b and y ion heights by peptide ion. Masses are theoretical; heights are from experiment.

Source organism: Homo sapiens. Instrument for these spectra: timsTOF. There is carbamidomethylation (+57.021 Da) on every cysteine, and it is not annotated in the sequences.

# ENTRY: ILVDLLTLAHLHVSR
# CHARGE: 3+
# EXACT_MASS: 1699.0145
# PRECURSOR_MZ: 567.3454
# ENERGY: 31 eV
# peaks
	262.151 [649] = y2
	361.219 [341] = y3
	410.233 [948] = y7++
	441.271 [606] = b4
	466.775 [623] = y8++
	498.278 [862] = y4
	517.299 [461] = y9++
	573.841 [999] = y10++
	611.362 [606] = y5
	630.383 [649] = y11++
	687.896 [768] = y12++
	737.430 [418] = y13++
	748.421 [444] = y6
	793.972 [572] = y14++
	819.458 [948] = y7
	932.542 [512] = y8
	1033.590 [743] = y9
	1146.674 [256] = y10

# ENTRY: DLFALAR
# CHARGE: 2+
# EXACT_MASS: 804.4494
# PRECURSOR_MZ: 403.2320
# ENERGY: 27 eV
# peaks
	246.156 [172] = y2
	359.240 [630] = y3
	430.277 [305] = y4
	577.346 [999] = y5
	690.430 [212] = y6

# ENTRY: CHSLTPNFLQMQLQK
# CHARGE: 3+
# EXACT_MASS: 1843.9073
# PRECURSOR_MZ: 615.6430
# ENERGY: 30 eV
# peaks
	385.129 [515] = b3
	516.314 [492] = y4
	599.261 [999] = b5
	647.354 [312] = y5
	775.413 [578] = y6
	810.356 [531] = b7
	888.497 [476] = y7
	957.425 [390] = b8
	1035.566 [304] = y8

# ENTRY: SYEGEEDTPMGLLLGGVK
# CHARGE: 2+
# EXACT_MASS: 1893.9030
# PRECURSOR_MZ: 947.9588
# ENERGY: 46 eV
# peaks
	246.181 [991] = y2
	251.103 [999] = b2
	360.224 [925] = y4
	380.145 [900] = b3
	437.167 [438] = b4
	473.308 [396] = y5
	566.209 [446] = b5
	586.392 [636] = y6
	695.252 [173] = b6
	699.476 [578] = y7
	756.498 [396] = y8
	810.279 [405] = b7
	911.326 [462] = b8
	984.591 [636] = y10
	1085.639 [446] = y11
	1139.420 [619] = b10
	1200.666 [446] = y12
	1329.708 [83] = y13

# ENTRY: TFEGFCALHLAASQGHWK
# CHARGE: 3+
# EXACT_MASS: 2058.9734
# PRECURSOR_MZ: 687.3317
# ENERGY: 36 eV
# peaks
	249.123 [347] = b2
	328.169 [513] = y5++
	333.192 [243] = y2
	378.166 [181] = b3
	435.187 [331] = b4
	470.251 [310] = y3
	527.273 [414] = y4
	582.256 [223] = b5
	655.331 [430] = y5
	739.870 [999] = y13++
	742.363 [378] = y6
	767.361 [632] = b14++
	813.400 [269] = y7
	813.404 [424] = y14++
	841.915 [880] = y15++
	884.437 [419] = y8
	906.436 [445] = y16++
	997.521 [114] = y9
	1134.580 [217] = y10

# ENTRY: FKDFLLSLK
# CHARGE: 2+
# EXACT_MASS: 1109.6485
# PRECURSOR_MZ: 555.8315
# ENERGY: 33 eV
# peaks
	260.197 [87] = y2
	276.171 [182] = b2
	347.229 [244] = y3
	391.198 [161] = b3
	460.313 [335] = y4
	538.266 [99] = b4
	573.397 [188] = y5
	651.350 [118] = b5
	720.465 [252] = y6
	764.434 [254] = b6
	835.492 [999] = y7
	963.587 [106] = y8
	964.550 [79] = b8

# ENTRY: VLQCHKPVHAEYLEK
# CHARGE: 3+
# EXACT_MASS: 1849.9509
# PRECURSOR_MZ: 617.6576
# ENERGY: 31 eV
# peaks
	213.160 [391] = b2
	341.218 [119] = b3
	389.239 [180] = y3
	432.231 [216] = b7++
	445.224 [552] = y7++
	481.766 [100] = b8++
	501.249 [147] = b4
	543.285 [339] = y9++
	550.295 [519] = b9++
	552.303 [247] = y4
	585.814 [302] = b10++
	607.332 [94] = y10++
	638.308 [183] = b5
	650.335 [305] = b11++
	675.862 [466] = y11++
	681.345 [286] = y5
	731.867 [258] = b12++
	752.383 [158] = y6
	755.877 [405] = y12++
	766.403 [247] = b6
	788.409 [239] = b13++
	819.906 [999] = y13++
	852.930 [214] = b14++
	863.456 [61] = b7
	876.448 [225] = y14++
	889.441 [278] = y7
	962.524 [133] = b8
	988.510 [216] = y8
	1085.563 [194] = y9
	1213.658 [211] = y10
	1350.716 [161] = y11

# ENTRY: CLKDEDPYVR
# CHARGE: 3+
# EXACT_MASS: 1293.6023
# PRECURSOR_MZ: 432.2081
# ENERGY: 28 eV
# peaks
	267.655 [190] = y4++
	274.122 [89] = b2
	274.187 [202] = y2
	402.217 [111] = b3
	437.251 [457] = y3
	511.251 [214] = y8++
	517.244 [182] = b4
	534.303 [999] = y4
	646.286 [172] = b5
	649.330 [190] = y5
	761.313 [273] = b6
	1021.495 [71] = y8

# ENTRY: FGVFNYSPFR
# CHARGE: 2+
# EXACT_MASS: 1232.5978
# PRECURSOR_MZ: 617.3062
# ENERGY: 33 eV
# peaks
	304.166 [749] = b3
	322.187 [885] = y2
	419.240 [125] = y3
	506.272 [522] = y4
	669.336 [999] = y5
	783.378 [522] = y6
	930.447 [704] = y7
	1029.515 [590] = y8

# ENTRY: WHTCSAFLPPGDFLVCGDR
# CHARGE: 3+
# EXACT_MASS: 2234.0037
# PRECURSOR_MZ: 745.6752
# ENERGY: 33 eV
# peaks
	324.146 [411] = b2
	425.193 [365] = b3
	445.684 [360] = b7++
	507.198 [51] = y4
	568.264 [874] = y10++
	606.266 [451] = y5
	616.790 [999] = y11++
	672.256 [274] = b5
	673.332 [577] = y12++
	685.303 [462] = b12++
	719.350 [205] = y6
	743.293 [411] = b6
	758.838 [474] = b13++
	782.385 [320] = y14++
	890.361 [737] = b7
	1003.445 [342] = b8
	1038.467 [320] = y9
	1100.498 [274] = b9
	1135.520 [63] = y10
	1232.573 [183] = y11

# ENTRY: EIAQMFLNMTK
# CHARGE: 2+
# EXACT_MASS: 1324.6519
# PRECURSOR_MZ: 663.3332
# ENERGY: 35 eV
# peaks
	379.201 [392] = y3
	442.230 [606] = b4
	493.244 [277] = y4
	606.328 [490] = y5
	753.396 [999] = y6
	884.437 [598] = y7
	1012.495 [330] = y8
	1083.533 [598] = y9

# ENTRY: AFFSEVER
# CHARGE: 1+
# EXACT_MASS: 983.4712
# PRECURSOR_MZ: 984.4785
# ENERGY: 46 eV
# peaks
	403.230 [999] = y3
	453.213 [831] = b4
	582.256 [686] = b5
	619.305 [650] = y5
	681.324 [710] = b6
	766.373 [602] = y6
	810.367 [313] = b7